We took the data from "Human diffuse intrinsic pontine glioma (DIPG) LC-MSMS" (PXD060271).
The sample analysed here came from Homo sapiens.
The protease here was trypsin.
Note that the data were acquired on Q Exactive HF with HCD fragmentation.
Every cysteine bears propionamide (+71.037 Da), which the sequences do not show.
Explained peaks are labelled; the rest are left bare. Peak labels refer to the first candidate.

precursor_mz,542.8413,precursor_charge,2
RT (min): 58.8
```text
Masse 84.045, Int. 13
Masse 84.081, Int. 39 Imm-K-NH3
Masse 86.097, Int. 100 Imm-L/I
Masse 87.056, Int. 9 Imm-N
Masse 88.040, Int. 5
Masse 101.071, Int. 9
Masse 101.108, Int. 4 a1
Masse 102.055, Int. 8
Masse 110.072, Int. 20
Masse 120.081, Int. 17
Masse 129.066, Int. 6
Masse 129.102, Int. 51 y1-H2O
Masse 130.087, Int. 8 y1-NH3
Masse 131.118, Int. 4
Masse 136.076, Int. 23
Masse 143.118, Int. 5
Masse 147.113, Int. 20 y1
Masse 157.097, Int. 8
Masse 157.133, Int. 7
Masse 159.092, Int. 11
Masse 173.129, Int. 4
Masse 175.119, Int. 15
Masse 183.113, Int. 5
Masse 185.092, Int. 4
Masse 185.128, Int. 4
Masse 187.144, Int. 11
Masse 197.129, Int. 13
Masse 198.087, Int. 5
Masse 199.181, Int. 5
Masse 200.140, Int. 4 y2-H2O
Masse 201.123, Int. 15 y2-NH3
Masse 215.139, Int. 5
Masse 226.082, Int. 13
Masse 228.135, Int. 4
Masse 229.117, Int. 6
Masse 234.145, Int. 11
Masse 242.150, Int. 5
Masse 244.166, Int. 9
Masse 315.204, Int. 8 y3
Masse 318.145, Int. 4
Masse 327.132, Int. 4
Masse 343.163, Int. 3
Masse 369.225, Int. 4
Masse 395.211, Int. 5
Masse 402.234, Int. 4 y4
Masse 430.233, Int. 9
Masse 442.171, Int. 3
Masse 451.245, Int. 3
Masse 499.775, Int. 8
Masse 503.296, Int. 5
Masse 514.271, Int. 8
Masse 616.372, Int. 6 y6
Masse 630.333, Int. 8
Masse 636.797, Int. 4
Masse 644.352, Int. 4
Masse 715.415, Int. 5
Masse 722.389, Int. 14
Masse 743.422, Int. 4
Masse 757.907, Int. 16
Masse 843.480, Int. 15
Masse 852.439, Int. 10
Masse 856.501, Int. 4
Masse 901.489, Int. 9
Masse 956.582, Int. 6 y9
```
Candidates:
1. KLNLTLSPAK [0.99]
Intensity explained: 41% | Cleavages seen: 5 of 9 | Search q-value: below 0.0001 | Observed mass: 1083.668 Da | Stretches of unproven order: L2-L4, T5-L6, P8-A9